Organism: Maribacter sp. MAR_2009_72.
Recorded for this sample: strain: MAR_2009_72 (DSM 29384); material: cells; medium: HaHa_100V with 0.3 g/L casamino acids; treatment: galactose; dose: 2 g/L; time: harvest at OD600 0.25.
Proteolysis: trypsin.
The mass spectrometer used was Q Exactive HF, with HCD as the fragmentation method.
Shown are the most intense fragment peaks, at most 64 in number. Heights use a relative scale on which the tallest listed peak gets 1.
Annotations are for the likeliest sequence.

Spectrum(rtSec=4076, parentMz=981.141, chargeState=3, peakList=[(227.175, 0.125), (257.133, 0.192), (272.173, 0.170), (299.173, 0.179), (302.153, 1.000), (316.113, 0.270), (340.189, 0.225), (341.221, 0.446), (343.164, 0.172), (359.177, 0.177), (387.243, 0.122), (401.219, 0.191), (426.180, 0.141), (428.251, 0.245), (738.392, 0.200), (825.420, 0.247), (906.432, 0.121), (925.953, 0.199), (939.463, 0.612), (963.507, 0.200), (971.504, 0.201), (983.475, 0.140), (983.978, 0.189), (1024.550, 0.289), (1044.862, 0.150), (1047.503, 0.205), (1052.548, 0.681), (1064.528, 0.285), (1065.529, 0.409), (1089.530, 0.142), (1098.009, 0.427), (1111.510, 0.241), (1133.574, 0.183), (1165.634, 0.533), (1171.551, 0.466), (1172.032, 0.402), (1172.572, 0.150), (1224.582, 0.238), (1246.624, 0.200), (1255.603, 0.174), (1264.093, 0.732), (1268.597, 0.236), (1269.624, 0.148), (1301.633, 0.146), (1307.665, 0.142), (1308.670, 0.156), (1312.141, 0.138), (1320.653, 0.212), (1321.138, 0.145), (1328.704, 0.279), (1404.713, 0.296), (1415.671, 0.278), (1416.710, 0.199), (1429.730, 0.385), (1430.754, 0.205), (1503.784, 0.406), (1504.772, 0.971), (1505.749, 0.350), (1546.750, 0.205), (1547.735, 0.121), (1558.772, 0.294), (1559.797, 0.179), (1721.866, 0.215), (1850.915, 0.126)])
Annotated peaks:
- int II, 227.175
- int IGQ, 299.173
- b3, 302.153
- int ILN, 341.221
- int ILNS, 428.251
- y6, 738.392
- y7, 825.420
- y15²⁺, 925.953
- y8, 939.463
- y16²⁺, 983.475
- y16²⁺ M+1, 983.978
- y17²⁺, 1047.503
- y9, 1052.548
- y18²⁺, 1098.009
- y10, 1165.634
- y19²⁺, 1171.551
- y21²⁺, 1264.093
- y22-NH3²⁺, 1312.141
- y22²⁺, 1320.653
- y11, 1328.704
- y12, 1429.730
- y13, 1558.772
- y14, 1721.866
- y15, 1850.915
Hits: {"GMIIGQFTQDEYETYILNSSAYNKR": "99%"}
PTMs: none
Calculated mass: 2940.3964 Da
Intensity explained: 47%
Precursor neutral mass: 2940.401 Da
Residues whose order the peaks leave open: G1-I3, G5-Q6, S20-R25